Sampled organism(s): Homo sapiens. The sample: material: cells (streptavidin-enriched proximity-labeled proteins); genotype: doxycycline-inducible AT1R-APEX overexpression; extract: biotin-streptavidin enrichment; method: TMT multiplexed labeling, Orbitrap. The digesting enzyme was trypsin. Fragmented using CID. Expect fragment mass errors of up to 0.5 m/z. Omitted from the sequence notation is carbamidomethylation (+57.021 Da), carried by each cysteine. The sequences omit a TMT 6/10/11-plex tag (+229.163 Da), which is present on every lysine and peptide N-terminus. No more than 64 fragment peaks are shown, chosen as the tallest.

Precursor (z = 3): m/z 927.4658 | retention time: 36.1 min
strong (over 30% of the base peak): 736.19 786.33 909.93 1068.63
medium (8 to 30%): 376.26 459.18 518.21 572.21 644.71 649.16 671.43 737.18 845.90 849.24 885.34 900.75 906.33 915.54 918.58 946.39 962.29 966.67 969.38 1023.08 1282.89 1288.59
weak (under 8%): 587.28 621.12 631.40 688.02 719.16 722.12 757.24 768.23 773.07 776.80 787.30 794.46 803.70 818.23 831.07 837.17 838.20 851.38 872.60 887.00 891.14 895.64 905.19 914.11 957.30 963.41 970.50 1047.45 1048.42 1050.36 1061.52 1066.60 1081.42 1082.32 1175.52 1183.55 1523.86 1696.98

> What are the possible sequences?
ELSQMQTQISETNVILSMDNNR [0.99]

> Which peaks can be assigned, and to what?
- y4, 518.21
- b9++, 644.71
- y5, 649.16
- y6-NH3, 719.16
- y6, 736.19
- y6 13C, 737.18
- b5, 818.23
- y7, 849.24
- b13-H2O++, 851.38
- b14-H2O++, 900.75
- b14++, 909.93
- b6, 946.39
- y8, 962.29
- y8 13C, 963.41
- b15++, 966.67
- b16++, 1023.08
- y9, 1061.52
- b17++, 1066.60
- b9, 1288.59